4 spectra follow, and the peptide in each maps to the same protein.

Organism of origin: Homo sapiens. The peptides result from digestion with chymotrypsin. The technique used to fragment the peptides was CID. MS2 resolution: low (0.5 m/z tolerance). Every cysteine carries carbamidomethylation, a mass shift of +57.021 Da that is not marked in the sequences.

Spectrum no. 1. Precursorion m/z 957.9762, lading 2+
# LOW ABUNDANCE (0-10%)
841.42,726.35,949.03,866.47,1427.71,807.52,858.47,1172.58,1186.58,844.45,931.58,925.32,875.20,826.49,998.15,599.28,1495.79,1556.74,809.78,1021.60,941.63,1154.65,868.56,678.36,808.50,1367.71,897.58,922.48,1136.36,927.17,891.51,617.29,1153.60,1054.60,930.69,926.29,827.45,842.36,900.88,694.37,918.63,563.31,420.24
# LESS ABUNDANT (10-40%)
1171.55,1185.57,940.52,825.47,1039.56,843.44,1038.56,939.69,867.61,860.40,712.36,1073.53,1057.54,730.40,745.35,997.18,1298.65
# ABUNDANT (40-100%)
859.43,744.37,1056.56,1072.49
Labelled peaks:
* 420.24 = y3
* 744.37 = y6
* 859.43 = y7
* 1072.49 = y9
* 1185.57 = y10
* 1298.65 = y11
* 1427.71 = y12
* 1556.74 = y13
* 617.29 = b6
* 730.40 = b7
* 843.44 = b8
* 1056.56 = b10
* 1171.55 = b11
* 1367.71 = b13
* 1495.79 = b14
* 867.61 = b16++
* 726.35 = y6-H2O
* 841.42 = y7-H2O
* 1054.60 = y9-H2O
* 599.28 = b6-H2O
* 712.36 = b7-H2O
* 825.47 = b8-H2O
* 1038.56 = b10-H2O
* 1039.56 = b10-NH3
* 1153.60 = b11-H2O
* 1154.65 = b11-NH3
* 940.52 = b9-NH3 or y8-H2O
* 949.03 = prec-H2O++
* 745.35 = y6 isotope
* 826.49 = b8-H2O isotope
* 844.45 = b8 isotope
* 860.40 = y7 isotope
* 1057.54 = b10 isotope
* 1073.53 = y9 isotope
* 1172.58 = b11 isotope
* 1186.58 = y10 isotope
Best hit: TGTVEEILNVDPVQHTY
ID confidence: almost certain

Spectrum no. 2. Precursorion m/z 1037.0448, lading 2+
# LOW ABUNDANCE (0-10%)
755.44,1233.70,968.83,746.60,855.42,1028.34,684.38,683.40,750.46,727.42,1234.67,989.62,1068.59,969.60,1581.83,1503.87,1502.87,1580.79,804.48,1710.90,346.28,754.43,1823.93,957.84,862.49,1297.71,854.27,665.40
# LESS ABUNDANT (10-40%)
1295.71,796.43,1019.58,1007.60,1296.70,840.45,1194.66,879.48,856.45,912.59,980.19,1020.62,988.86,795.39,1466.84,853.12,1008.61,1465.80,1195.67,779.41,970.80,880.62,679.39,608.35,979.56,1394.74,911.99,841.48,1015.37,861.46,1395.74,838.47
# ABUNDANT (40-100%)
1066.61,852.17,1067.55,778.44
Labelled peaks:
* 727.42 = y6
* 840.45 = y7
* 1066.61 = y9
* 1194.66 = y10
* 1295.71 = y11
* 1394.74 = y12
* 1465.80 = y13
* 1580.79 = y14
* 855.42 = y15++
* 911.99 = y16++
* 968.83 = y17++
* 608.35 = b5
* 679.39 = b6
* 778.44 = b7
* 879.48 = b8
* 1007.60 = b9
* 1233.70 = b11
* 1502.87 = b13
* 346.28 = b3-H2O
* 861.46 = b8-H2O
* 1581.83 = b14-H2O
* 750.46 = a7
* 979.56 = a9 or b17++
* 1028.34 = prec-H2O++
* 779.41 = b7 isotope
* 841.48 = y7 isotope
* 880.62 = b8 isotope
* 1008.61 = b9 isotope
* 1067.55 = y9 isotope
* 1195.67 = y10 isotope
* 1234.67 = b11 isotope
* 1296.70 = y11 isotope
* 1395.74 = y12 isotope
* 1466.84 = y13 isotope
* 1503.87 = b13 isotope
Best hit: HLLEDAVTKPELRPCPTP
ID confidence: almost certain

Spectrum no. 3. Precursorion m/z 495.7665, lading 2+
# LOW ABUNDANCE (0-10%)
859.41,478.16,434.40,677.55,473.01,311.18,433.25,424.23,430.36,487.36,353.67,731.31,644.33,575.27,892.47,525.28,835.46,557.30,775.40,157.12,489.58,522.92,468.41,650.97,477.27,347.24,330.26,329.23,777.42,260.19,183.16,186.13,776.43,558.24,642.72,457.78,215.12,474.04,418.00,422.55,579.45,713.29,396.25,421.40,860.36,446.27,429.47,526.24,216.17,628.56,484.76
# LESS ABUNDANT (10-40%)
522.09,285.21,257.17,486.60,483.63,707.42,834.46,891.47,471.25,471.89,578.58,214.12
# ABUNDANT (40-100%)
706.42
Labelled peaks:
* 260.19 = y2
* 347.24 = y3
* 706.42 = y6
* 777.42 = y7
* 834.46 = y8
* 891.47 = y9
* 157.12 = b2
* 214.12 = b3
* 285.21 = b4
* 644.33 = b7
* 731.31 = b8
* 859.41 = b9
* 329.23 = y3-H2O
* 330.26 = y3-NH3
* 477.27 = y4-NH3
* 713.29 = b8-H2O
* 186.13 = a3
* 257.17 = a4
* 486.60 = prec-H2O++
* 707.42 = y6 isotope
* 835.46 = y8 isotope
* 860.36 = b9 isotope
* 892.47 = y9 isotope
Best hit: VGGAPDFSKL
ID confidence: almost certain

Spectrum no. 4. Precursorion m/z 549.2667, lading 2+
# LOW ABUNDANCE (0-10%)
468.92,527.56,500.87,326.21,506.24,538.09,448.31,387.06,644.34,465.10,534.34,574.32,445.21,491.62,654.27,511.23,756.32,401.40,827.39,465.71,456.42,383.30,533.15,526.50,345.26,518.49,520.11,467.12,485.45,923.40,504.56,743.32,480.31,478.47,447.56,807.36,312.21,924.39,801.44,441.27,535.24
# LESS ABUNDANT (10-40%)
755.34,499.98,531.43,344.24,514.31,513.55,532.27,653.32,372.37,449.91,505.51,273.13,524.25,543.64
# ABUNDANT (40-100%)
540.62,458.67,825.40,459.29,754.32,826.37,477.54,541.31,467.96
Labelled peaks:
* 524.25 = y4
* 653.32 = y5
* 754.32 = y6
* 825.40 = y7
* 477.54 = y8++
* 273.13 = b3
* 344.24 = b4
* 445.21 = b5
* 574.32 = b6
* 801.44 = b8
* 458.67 = b9++
* 807.36 = y7-H2O
* 326.21 = b4-H2O
* 506.24 = y4-H2O or y9++
* 540.62 = prec-H2O++
* 654.27 = y5 isotope
* 755.34 = y6 isotope
Best hit: SGKATERADY
ID confidence: almost certain

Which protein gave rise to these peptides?
Agrin (AGRN, O00468).